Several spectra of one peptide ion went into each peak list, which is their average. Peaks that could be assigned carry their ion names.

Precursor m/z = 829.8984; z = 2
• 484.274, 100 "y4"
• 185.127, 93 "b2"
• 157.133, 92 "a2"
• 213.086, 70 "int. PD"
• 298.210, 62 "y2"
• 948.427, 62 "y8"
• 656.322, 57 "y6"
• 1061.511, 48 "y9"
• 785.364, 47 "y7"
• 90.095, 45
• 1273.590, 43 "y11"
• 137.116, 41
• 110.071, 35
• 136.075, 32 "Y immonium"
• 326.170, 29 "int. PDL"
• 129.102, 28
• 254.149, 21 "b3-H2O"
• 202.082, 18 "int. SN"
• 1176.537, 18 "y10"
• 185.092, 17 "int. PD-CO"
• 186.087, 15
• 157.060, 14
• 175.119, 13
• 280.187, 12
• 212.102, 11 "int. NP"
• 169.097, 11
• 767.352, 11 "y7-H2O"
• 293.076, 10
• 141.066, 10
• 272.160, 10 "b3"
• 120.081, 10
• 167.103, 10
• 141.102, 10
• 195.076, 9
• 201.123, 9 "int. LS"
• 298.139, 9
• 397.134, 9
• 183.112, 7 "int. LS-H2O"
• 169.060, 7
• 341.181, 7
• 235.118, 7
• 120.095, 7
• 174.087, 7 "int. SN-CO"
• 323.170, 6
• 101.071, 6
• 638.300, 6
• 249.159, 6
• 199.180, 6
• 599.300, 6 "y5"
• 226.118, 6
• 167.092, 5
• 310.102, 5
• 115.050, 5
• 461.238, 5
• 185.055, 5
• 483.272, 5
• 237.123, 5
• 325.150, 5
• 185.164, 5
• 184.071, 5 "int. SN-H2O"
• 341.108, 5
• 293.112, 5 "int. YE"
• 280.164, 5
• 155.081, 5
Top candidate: ALSNPDLYEGDGELR(+10)
Conf.: 99%
PTMs: a heavy SILAC label on R15; Share of listed intensity explained: 68%; Bonds covered: 11 of 14; Taxon: Escherichia coli

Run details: Sample source (organism): Escherichia coli. The method of fragmentation was HCD.